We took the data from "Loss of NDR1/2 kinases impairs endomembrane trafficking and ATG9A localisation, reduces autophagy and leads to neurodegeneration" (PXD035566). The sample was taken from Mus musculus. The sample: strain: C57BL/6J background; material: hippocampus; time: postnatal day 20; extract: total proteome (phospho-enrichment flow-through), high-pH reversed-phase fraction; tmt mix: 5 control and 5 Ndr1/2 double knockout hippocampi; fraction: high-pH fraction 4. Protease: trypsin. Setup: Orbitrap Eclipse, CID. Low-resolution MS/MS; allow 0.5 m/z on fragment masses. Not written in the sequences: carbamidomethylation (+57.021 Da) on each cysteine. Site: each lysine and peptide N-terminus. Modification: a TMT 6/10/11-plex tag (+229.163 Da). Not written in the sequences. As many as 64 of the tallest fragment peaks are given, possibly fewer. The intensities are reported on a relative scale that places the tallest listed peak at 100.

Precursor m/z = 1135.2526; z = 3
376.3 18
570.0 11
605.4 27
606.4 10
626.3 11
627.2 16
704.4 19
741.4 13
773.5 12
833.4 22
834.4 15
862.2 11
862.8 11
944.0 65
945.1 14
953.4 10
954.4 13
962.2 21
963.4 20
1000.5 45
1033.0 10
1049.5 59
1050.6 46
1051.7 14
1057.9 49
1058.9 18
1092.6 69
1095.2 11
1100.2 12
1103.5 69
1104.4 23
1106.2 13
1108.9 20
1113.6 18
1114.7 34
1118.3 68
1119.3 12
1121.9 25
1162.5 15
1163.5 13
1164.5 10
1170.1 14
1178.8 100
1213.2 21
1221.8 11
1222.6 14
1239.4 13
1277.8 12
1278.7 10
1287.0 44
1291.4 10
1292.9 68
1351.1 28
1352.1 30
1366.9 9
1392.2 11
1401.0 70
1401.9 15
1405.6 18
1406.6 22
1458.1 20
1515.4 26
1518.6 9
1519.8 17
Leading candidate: HVQM[Oxidation]VLGQLIDENYLDQLSEEVNDK, 99%
Calculated mass: 3402.7383 Da; Intensity explained: 35%; Backbone bonds with an ion: 15 of 24; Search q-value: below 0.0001; Protein match: E3 UFM1-protein ligase 1 (Ufl1, Q8CCJ3); Position in protein: 106-130; Protein's organism: Mus musculus; Neutral mass: 3402.736 Da
Labelled peaks:
y1	376.3
b8++	570.0
y3	605.4
y3 isotope	606.4
b9++	626.3
y4	704.4
b4	741.4
y5	833.4
y5 isotope	834.4
b13++	862.2
b14++	944.0
b6	953.4
b15++	1000.5
y7	1049.5
y7 isotope	1050.6
b16++	1057.9
b17++	1121.9
y8	1162.5
y8 isotope	1163.5
b19++	1221.8
b21++	1351.1
y10	1405.6
y11	1518.6